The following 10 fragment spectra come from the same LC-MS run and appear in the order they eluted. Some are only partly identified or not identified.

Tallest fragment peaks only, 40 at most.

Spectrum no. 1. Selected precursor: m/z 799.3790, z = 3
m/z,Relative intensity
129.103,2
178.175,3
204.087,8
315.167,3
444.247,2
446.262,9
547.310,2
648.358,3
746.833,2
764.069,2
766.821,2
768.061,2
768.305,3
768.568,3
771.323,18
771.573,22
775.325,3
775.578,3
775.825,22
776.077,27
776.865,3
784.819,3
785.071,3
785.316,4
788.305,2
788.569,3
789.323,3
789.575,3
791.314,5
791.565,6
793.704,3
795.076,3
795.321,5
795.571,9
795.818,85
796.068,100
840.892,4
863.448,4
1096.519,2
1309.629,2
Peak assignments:
129.103  y1-H2O
315.167  b3
446.262  y4
547.310  y5
648.358  y6
776.865  y15²⁺
793.704  parent-NH3³⁺
840.892  y16²⁺
863.448  y8
1096.519  y21-H2O²⁺
1309.629  y13
Leading candidate: SVQTNSVQN[+0.9840]QGSSSQNTTTPTTK
Assignment confidence: 45%
Competing matches: SVQTNSVQNQ[+0.9840]GSSSQNTTTPTTK [25%]; SVQTNSVQ[+0.9840]NQGSSSQNTTTPTTK [10%]

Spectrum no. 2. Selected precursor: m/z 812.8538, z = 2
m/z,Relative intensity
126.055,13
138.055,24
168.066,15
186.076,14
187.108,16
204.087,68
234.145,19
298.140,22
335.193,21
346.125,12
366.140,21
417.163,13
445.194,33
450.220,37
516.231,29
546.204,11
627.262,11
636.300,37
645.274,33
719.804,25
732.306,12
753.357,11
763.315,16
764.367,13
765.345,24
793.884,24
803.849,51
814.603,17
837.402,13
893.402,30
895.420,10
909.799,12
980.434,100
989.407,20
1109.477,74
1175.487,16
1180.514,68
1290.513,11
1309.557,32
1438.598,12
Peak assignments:
187.108  b2
234.145  y2
298.140  b3-H2O
335.193  y3
346.125  int SEE
417.163  int SEEA
445.194  b4
450.220  y4
516.231  b5
627.262  b6-H2O
636.300  y5
645.274  b6
719.804  y12²⁺
732.306  b7
763.315  y13²⁺
765.345  y6
803.849  parent-H2O²⁺
893.402  y7
980.434  y8
989.407  b9
1109.477  y9
1175.487  b10
1180.514  y10
1290.513  b11
1309.557  y11
1438.598  y12
Leading candidate: VSEEAESQQ[+0.9840]WDTSK
Assignment confidence: 80%
Competing matches: VSEEAESQ[+0.9840]QWDTSK [20%]
Protein: Spectrin beta chain, non-erythrocytic 1 (Sptbn1, Q62261)

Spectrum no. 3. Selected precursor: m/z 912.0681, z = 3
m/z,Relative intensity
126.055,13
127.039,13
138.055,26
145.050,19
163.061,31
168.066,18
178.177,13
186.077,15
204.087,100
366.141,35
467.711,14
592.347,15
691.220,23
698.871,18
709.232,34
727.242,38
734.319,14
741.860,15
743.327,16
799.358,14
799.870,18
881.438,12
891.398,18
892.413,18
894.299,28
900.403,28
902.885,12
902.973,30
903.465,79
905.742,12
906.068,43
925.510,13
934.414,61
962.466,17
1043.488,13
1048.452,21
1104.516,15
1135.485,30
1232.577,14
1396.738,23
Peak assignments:
467.711  y8²⁺
734.319  b14-H2O²⁺
743.327  b14²⁺
799.870  b15²⁺
891.398  b17-H2O²⁺
900.403  b17²⁺
905.742  parent-H2O³⁺
906.068  parent-NH3³⁺
934.414  y8
1048.452  y9
1135.485  y10
Leading candidate: RGPNYTSGYGTN[+0.9840]SELSNPSETESER with an M+1 precursor
Assignment confidence: 25%
Competing matches: RGPN[+0.9840]YTSGYGTNSELSNPSETESER with an M+1 precursor [20%]; RGPN[+0.9840]YTSGYGTN[+0.9840]SELSNPSETESER [5%]

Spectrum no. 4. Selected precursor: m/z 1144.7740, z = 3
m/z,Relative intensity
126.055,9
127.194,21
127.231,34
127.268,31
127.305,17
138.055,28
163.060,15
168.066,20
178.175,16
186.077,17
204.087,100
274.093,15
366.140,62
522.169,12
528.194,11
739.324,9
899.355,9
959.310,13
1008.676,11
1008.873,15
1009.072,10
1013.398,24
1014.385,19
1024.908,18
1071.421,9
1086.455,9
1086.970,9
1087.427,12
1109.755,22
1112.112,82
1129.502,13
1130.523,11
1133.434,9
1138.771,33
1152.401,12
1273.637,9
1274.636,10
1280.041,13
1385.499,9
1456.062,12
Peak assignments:
739.324  y7
899.355  y8
1013.398  y9
1138.771  parent-H2O³⁺
1385.499  b13
Leading candidate: SESDYSDGDNDSINSTSN[+0.9840]SNDTINC[+57.0215]SSESSSR
Assignment confidence: 10%
Competing matches: SESDYSDGDNDSINSTSNSN[+0.9840]DTINC[+57.0215]SSESSSR [10%]; SESDYSDGDNDSLNSTSNSN[+0.9840]DTINC[+57.0215]SSESSSR [10%]; SESDYSDGDNDSIN[+0.9840]STSNSNDTINC[+57.0215]SSESSSR [10%]

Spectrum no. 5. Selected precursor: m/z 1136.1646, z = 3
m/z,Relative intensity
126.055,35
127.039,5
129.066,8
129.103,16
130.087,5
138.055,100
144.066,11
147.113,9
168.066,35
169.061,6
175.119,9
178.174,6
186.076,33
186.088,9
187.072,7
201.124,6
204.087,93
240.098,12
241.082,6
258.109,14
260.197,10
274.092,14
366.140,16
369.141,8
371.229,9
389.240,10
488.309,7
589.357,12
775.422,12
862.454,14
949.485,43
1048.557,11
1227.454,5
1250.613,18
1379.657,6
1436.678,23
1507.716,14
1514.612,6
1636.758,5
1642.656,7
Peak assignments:
129.103  y1-H2O
130.087  y1-NH3
147.113  y1
169.061  b2-NH3
186.088  b2
240.098  int EAG-H2O
258.109  int EAG
260.197  y2
371.229  y3-H2O
389.240  y3
488.309  y4
589.357  y5
775.422  y7
862.454  y8
949.485  y9
1048.557  y10
1227.454  b11
1250.613  y12
1379.657  y13
1436.678  y14
1507.716  y15
1514.612  b14
1636.758  y16
1642.656  b15
Leading candidate: GQDN[+0.9840]QDSSHQESSLQQEAGEDSVSSGETVELK
Assignment confidence: 40%
Competing matches: GQDNQ[+0.9840]DSSHQESSLQQEAGEDSVSSGETVELK [25%]; GQDNQDSSHQ[+0.9840]ESSLQQEAGEDSVSSGETVELK [20%]; GQ[+0.9840]DNQDSSHQESSLQQEAGEDSVSSGETVELK [10%]
Protein: Oxidation resistance protein 1 (Oxr1, Q4KMM3)

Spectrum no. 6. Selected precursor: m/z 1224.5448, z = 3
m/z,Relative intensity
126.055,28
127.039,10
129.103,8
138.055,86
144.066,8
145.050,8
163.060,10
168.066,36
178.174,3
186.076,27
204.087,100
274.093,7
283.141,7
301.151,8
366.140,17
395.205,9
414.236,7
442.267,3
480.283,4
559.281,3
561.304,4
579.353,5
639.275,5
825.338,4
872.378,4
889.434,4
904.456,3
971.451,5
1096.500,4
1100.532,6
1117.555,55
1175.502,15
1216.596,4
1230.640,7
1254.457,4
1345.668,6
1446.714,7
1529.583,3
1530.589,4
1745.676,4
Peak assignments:
559.281  b9²⁺
1117.555  b9
1230.640  y12
1345.668  y13
1446.714  y14
Leading candidate: FDREDDLIIEFDNMFS[+79.9663]SATDIPPSPGNIPTTH
Assignment confidence: 35%
Competing matches: FDREDDLIIEFDNMFSS[+79.9663]ATDIPPSPGNIPTTH [25%]

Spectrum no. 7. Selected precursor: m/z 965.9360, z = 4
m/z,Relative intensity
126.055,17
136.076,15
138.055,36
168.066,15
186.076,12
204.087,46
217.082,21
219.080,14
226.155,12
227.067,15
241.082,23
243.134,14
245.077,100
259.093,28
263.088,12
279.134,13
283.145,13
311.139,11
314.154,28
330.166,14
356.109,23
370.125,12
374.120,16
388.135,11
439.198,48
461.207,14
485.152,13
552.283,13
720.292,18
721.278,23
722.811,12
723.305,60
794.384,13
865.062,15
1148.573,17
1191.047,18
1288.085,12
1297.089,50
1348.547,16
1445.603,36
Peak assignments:
219.080  b2
314.154  b3-H2O
330.166  int SLE
461.207  b4
721.278  y5
723.305  y12²⁺
865.062  y24³⁺
1191.047  y22²⁺
1288.085  y24-H2O²⁺
1297.089  y24²⁺
1348.547  y11
1445.603  y12
Leading candidate: MSLEFATGDSTQPN[+0.9840]GGLSHTGTPKPPGVQMDQ[+0.9840]PC[+57.0215]C[+57.0215]R
Assignment confidence: 30%
Competing matches: MSLEFATGDSTQPN[+0.9840]GGLSHTGTPKPPGVQ[+0.9840]MDQPC[+57.0215]C[+57.0215]R [30%]

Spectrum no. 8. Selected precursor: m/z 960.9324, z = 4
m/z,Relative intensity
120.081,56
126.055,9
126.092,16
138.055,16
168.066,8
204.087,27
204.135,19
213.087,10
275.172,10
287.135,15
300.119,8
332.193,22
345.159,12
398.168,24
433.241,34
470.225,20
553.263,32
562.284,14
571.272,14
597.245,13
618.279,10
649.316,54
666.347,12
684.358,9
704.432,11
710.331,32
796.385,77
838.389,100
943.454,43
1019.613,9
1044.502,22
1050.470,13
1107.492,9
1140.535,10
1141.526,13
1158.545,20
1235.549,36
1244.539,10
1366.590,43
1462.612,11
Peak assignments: none made
Leading candidate: unassigned

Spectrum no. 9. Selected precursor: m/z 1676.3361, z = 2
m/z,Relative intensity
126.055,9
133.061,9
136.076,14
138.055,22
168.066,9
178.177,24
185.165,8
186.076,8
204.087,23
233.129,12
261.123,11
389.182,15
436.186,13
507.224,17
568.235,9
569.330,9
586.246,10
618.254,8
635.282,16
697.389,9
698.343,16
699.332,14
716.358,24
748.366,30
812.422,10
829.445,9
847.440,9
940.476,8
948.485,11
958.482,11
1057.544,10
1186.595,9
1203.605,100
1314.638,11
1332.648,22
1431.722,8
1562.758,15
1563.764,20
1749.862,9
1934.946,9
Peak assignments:
436.186  y3
507.224  y4
569.330  int PGTTVL
586.246  b7-NH3
618.254  y5-NH3
635.282  y5
698.343  b8-H2O
699.332  b8-NH3
716.358  b8
748.366  y6
812.422  b9-NH3
829.445  b9
847.440  y7
940.476  b10-H2O
948.485  y8
958.482  b10
1057.544  b11
1203.605  y11
1314.638  y12-H2O
1332.648  y12
1431.722  y13
1562.758  y14
1563.764  y14 13C
Leading candidate: TGTAASNLIEVFVDGQSVMVEPGTTVLQAC[+57.0215]EK
Assignment confidence: 90%
Competing matches: nothing close
Matched intensity: 66% | Backbone bonds with an ion: 14 of 31 | Protein: NADH-ubiquinone oxidoreductase 75 kDa subunit, mitochondrial (Ndufs1, Q91VD9)

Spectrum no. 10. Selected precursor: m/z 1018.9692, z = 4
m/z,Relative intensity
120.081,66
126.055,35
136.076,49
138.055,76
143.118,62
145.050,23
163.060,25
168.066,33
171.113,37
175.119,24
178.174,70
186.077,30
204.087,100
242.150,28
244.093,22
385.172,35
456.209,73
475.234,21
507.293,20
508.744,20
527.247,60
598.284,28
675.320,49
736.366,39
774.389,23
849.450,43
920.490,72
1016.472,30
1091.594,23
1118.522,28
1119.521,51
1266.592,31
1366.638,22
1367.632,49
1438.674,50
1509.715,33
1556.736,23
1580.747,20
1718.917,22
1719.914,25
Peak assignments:
120.081  immonium F
136.076  immonium Y
507.293  y4
736.366  y6
849.450  y7
920.490  y8
Leading candidate: ILGY[+79.9663]TEDQVVSC[+57.0215]DFNSNSHSSTFDAGAGIALNDNFVK
Assignment confidence: 15%
Competing matches: ILGYT[+79.9663]EDQVVSC[+57.0215]DFNSNSHSSTFDAGAGIALNDNFVK [10%]; ILGYTEDQVVS[+79.9663]C[+57.0215]DFNSNSHSSTFDAGAGIALNDNFVK [10%]; ILGYTEDQVVSC[+57.0215]DFNS[+79.9663]NSHSSTFDAGAGIALNDNFVK [5%]

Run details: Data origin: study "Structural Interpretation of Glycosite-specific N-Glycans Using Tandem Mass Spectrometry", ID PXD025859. Conditions of this sample: organism: Mus musculus; material: brain; treatment: untreated; extract: MAX glycopeptide enrichment. Digestion protease: trypsin. The instrument was Orbitrap Fusion Lumos, and the fragmentation method was HCD.